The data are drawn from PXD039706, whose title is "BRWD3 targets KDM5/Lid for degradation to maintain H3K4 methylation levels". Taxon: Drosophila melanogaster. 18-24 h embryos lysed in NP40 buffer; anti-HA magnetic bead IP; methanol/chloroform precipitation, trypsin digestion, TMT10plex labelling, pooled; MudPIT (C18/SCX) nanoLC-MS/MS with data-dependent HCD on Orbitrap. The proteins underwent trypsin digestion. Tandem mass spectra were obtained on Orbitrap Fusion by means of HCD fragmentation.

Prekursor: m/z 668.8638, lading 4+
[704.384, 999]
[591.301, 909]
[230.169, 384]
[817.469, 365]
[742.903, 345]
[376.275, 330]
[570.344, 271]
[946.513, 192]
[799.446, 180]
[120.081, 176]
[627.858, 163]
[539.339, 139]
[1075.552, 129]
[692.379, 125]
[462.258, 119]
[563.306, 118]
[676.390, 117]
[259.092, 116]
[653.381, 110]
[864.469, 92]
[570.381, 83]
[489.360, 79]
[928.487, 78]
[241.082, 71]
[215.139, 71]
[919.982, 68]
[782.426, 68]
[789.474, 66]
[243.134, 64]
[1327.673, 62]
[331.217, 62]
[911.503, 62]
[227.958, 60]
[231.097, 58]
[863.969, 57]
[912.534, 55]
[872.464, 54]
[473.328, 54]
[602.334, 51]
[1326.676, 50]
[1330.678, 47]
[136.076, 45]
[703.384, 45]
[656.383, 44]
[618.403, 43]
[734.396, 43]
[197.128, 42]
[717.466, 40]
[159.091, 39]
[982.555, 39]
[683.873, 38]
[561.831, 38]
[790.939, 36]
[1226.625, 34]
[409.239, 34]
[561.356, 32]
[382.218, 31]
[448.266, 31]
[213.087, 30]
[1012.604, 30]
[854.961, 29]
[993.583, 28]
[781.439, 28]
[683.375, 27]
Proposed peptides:
1) (tmt)-TMELIEELTEDK(tmt)ENYK(tmt) - 99%
Modified residues: a TMT 6/10/11-plex tag on the N-terminus, a TMT 6/10/11-plex tag on K12 and a TMT 6/10/11-plex tag on K16; Chemical formula: C109[13C]12H197N22[15N]3O39S; Precursor error: +1.0 ppm; Bonds covered: 15 of 15; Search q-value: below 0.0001; Species: Drosophila melanogaster; Order taken from the database: none
Ion assignments:
y1: 376.275
y2: 539.339
y3: 653.381
y4: 782.426
y5++: 570.344
y6++: 627.858
y7++: 692.379
y8++: 742.903
y9++: 799.446
y10++: 863.969
y11++: 928.487
b1: 331.217
b2: 462.258
b3: 591.301
b4: 704.384
b5: 817.469
b6: 946.513
b7: 1075.552
y5-NH3++: 561.831
y7-H2O++: 683.375
y7-NH3++: 683.873
y8-NH3++: 734.396
y9-NH3++: 790.939
y10-H2O++: 854.961
y11-NH3++: 919.982
a3: 563.306
a4: 676.390
a5: 789.474
internal LT-H2O: 197.128
internal TE-H2O: 213.087
internal LT: 215.139
internal TE: 231.097
internal EE-H2O: 241.082
internal EL: 243.134
internal EE: 259.092
internal EDK(tmt): 602.334
internal TEDK(tmt): 703.384
Imm-Y: 136.076
intact tag: 230.169
y10++ isotope: 864.469